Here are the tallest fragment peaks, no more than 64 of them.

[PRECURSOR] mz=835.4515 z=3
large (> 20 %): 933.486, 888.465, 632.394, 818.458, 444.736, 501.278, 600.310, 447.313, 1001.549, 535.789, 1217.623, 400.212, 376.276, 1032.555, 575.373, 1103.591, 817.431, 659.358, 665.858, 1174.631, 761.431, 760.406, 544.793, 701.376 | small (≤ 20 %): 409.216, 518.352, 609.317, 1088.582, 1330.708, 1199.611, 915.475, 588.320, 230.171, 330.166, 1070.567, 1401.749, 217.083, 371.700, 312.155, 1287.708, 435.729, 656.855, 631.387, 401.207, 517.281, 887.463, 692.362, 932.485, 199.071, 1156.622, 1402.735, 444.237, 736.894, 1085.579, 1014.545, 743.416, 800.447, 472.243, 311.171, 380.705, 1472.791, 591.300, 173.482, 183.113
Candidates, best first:
#1 [TMT6plex]-ASEAATGALSEIAAVDGEGGAAK[TMT6plex] - 99%
Mods: a TMT 6/10/11-plex tag on the N-terminus and a TMT 6/10/11-plex tag on K23 | Formula: C100[13C]8H180N26[15N]2O39 | Mass error: +6.2 ppm | Protein match: ADP-ribosylglycohydrolase (CHLRE_11g477950v5, A0A2K3D8I0) | Location: 950-972 | Organism: Chlamydomonas reinhardtii | Order taken from the database: A1-E3
Matched peaks: int. SE-H2O 199.071, int. SE 217.083, intact tag 230.171, int. LSE-H2O 312.155, int. LSE 330.166, y1 376.276, int. ALSE 401.207, y2 447.313, b3 517.281, y3 518.352, y4 575.373, b4 588.320, y5 632.394, b5 659.358, b6 760.406, y6 761.431, y7-H2O 800.447, b7 817.431, y7 818.458, b8 888.465, y8-H2O 915.475, y8 933.486, b9 1001.549, y9-H2O 1014.545, y9 1032.555, b10-H2O 1070.567, y10-H2O 1085.579, b10 1088.582, y10 1103.591, y11-H2O 1156.622, y11 1174.631, b11-H2O 1199.611, b11 1217.623, y12 1287.708, b12 1330.708, b13 1401.749, b14 1472.791

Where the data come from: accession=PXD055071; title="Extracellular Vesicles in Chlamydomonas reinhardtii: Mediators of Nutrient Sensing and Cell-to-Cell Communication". The specimen is from Chlamydomonas reinhardtii. Experimental condition: material: extracellular vesicles from culture medium. The proteins underwent trypsin digestion. Peptides were fragmented with HCD and the spectra were recorded on Orbitrap Fusion.